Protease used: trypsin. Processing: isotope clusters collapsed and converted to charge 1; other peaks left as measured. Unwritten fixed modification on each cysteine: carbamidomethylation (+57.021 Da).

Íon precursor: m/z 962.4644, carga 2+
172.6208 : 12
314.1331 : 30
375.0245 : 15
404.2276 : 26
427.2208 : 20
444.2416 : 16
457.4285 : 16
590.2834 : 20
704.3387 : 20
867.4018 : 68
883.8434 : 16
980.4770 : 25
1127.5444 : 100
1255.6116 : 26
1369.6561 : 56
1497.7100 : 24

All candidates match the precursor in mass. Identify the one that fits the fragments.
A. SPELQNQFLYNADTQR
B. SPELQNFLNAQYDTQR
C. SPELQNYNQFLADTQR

A, i.e. SPELQNQFLYNADTQR. The number of matched b and y ions is 11 for A, 6 for B and 7 for C.

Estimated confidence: confident
Annotated peaks:
m/z 314.1331: b3
m/z 404.2276: y3
m/z 427.2208: b4
m/z 590.2834: y5
m/z 704.3387: y6
m/z 867.4018: y7
m/z 980.4770: y8
m/z 1127.5444: y9
m/z 1255.6116: y10
m/z 1369.6561: y11
m/z 1497.7100: y12